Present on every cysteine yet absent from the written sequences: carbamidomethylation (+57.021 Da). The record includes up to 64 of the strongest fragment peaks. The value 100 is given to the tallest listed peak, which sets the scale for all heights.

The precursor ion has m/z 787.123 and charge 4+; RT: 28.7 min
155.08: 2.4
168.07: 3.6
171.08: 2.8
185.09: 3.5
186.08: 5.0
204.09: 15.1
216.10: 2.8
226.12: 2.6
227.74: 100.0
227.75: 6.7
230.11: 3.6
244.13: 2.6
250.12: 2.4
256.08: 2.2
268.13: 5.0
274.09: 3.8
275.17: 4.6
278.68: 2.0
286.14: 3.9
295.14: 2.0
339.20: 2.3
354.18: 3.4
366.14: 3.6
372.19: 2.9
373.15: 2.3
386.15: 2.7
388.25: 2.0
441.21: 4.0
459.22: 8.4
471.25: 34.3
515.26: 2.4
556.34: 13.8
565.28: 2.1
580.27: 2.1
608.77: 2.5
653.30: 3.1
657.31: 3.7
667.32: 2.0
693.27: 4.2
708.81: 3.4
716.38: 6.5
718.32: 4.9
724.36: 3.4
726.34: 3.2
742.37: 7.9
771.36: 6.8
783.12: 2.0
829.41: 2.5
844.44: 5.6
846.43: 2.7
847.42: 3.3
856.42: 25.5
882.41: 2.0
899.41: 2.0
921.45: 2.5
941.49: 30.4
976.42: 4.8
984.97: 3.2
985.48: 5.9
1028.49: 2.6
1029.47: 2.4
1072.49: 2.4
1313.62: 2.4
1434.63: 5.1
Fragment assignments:
ion	m/z
int PG	155.08
int SP	185.09
int QS	216.10
b3-H2O	226.12
int TQ	230.11
b3	244.13
int PST-H2O	268.13
y3	275.17
y6 2+	278.68
int PST	286.14
int PALG	339.20
b4-H2O	354.18
b4	372.19
int PGAC	386.15
y4	388.25
b5-H2O	441.21
b5	459.22
y10 2+	471.25
y6	556.34
y16 2+	657.31
y7	716.38
b8-H2O	724.36
y33 4+	726.34
b8	742.37
b9	829.41
y9	844.44
y20-H2O 2+	847.42
y20 2+	856.42
b10-NH3	899.41
y10	941.49
y23 2+	984.97
y23 2+ 13C	985.48
y24 2+	1028.49
b12-H2O	1072.49
y16	1313.62
b16	1434.63
Candidate: AATQSPSVSSSSSGAEPSTLGGGGGSPGACPALGAK
Confidence: 0.90
Modified residues: only the fixed ones
Specificity: one end was not made by the enzyme
Order not fixed by the main ion series: A1-T3, P6-V8, G14-E16, P17-L20, G21-S26, G28-A29, P31-A32, G34-K36

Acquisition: Proteins were digested with trypsin. Fragmentation used: HCD.